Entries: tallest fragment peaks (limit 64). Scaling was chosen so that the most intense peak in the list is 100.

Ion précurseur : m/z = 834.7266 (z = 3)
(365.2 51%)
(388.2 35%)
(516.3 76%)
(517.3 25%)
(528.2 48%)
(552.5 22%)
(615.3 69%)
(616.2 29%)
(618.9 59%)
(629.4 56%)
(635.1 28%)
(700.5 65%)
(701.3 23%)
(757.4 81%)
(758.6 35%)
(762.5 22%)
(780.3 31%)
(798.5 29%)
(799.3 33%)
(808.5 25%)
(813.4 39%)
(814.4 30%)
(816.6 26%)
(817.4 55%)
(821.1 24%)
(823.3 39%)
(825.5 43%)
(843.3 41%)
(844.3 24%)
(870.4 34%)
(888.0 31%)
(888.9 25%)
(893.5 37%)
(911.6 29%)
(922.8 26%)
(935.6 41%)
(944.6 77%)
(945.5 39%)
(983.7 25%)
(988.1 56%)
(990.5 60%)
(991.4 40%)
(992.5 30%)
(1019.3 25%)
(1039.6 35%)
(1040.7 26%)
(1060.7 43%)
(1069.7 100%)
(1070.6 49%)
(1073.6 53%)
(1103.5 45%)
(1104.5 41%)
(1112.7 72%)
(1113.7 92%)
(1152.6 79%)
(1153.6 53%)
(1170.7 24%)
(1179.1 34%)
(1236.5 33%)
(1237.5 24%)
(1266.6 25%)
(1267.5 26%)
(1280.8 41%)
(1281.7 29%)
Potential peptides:
  RAEDYPIDLYYLM(+15.99)DLSYSMK (99%)
Formula: C113H168N24O36S2
Monoisotopic mass: 2501.1495 Da
Precursor error: +3.4 ppm
Share of listed intensity explained: 37%
Bonds covered: 9 of 19
Precursor neutral mass: 2501.158 Da
What each peak is: {"y3": 365.2, "y4": 528.2, "y9^2+": 552.5, "y5": 615.3, "y5 M+1": 616.2, "b10^2+": 618.9, "b5": 635.1, "b11^2+": 700.5, "y7": 843.3, "y7 M+1": 844.3, "b14^2+": 888.0, "b15^2+": 944.6, "b16^2+": 988.1, "y8": 990.5, "y8 M+1": 991.4, "b17^2+": 1069.7, "b9 or y17^2+": 1073.6, "y9": 1103.5, "b10": 1236.5, "b10 M+1": 1237.5, "y10": 1266.6}

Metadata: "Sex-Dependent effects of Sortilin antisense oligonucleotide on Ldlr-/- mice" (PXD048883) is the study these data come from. Taxon: Mus musculus. Experimental condition: material: aortic arch; genotype: Ldlr knockout; medium: high-fat diet; time: 15 weeks of treatment; treatment: control antisense oligonucleotide (ASO-CT). Digestion: trypsin. Spectra were acquired by CID fragmentation; the instrument was Orbitrap Fusion Lumos. Fragment masses are of low resolution, good to about 0.5 m/z.